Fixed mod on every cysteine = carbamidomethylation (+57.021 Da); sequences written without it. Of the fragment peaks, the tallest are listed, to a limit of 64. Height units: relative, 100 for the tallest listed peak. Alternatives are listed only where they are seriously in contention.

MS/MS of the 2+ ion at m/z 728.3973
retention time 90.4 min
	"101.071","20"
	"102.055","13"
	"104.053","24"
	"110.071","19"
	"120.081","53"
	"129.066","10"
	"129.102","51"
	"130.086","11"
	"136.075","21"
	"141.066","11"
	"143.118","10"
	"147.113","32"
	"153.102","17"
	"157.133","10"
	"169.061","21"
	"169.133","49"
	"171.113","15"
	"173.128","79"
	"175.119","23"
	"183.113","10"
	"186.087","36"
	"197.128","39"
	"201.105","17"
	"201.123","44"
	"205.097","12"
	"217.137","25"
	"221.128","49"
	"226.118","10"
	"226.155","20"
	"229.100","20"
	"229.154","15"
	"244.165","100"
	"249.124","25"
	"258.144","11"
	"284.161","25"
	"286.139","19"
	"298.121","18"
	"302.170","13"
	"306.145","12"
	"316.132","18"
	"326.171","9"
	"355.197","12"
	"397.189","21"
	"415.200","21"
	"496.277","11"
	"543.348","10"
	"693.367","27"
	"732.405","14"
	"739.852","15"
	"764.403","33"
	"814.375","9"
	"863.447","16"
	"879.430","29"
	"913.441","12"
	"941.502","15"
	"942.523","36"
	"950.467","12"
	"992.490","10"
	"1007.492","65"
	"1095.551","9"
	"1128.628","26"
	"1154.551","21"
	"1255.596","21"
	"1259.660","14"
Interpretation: VPMSVGNLDVTVPK (prob. 99%)
Modifications: none; Mass error: -0.2 ppm; Intensity explained: 34%; Taxon: Dicentrarchus labrax; Observed mass: 1454.780 Da; Residues whose order the peaks leave open: V1-P2, G6-D9, V10-V12
Marked peaks: 104.053 imm M, 129.102 y_1-18, 130.086 y_1-17, 147.113 y_1, 169.133 a_2, 197.128 b_2, 226.155 y_2-18, 244.165 y_2, 298.121 PMS-18 internal, 316.132 PMS internal, 397.189 b_4-18, 415.200 b_4, 543.348 y_5, 913.441 b_9, 942.523 y_9, 1095.551 b_11-18, 1128.628 y_11, 1259.660 y_12

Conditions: The analysed material came from Dicentrarchus labrax. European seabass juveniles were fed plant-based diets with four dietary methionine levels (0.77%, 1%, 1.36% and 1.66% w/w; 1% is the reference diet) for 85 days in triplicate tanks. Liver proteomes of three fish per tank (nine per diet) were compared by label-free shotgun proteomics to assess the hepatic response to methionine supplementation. Sample conditions: material: liver; time: 85 days of feeding. The peptides come from proteins digested with trypsin. Acquired on Q Exactive.